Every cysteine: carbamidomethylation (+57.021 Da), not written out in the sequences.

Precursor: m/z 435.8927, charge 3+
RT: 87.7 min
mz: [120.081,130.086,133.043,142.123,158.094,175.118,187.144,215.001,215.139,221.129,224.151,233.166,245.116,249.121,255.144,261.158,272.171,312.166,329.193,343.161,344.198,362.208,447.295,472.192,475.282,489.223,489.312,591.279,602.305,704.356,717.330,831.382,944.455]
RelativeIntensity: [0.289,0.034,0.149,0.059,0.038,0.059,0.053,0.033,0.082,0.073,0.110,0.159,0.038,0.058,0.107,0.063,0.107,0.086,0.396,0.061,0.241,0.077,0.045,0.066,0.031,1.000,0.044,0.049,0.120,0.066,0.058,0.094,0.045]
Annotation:
| m/z | ion |
|---|---|
| 175.12 | y(1) |
| 272.17 | y(2) |
| 329.19 | y(3) |
| 489.22 | y(4) |
| 245.12 | y(4)^2 |
| 602.31 | y(5) |
| 717.33 | y(6) |
| 831.38 | y(7) |
| 944.46 | y(8) |
| 215.14 | b(2) |
| 362.21 | b(3) |
| 475.28 | b(4) |
| 704.36 | b(6) |
| 158.09 | y(1)-NH3 |
| 255.14 | y(2)-NH3 |
| 312.17 | y(3)-NH3 |
| 472.19 | y(4)-NH3 |
| 344.20 | b(3)-H2O |
| 187.14 | a(2) |
| 447.30 | a(4) |
| 221.13 | internal-TF-CO |
| 233.17 | internal-FI-CO |
| 249.12 | internal-TF |
| 261.16 | internal-FI |
| 343.16 | internal-IND |
| 120.08 | imm F |
| 133.04 | imm C(cam) |
Interpretation: LTFINDLCGPR, 0.99
PTMs: only the fixed ones | Chemical formula: C57H92N16O17S | Calculated monoisotopic mass: 1304.6547 Da | Precursor error: +1.2 ppm | Bond coverage: 9 of 10 | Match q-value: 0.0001 | Species: Homo sapiens | Observed mass: 1304.656 Da

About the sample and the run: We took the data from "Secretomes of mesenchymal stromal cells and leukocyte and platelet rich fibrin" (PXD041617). Material from Homo sapiens was analysed. Sample details: material: L-PRF conditioned medium; extract: conditioned medium, 3 kDa ultrafiltration. Peptides were produced with trypsin as the protease. The fragmentation method was HCD, and the measurements were made on LTQ Orbitrap Elite.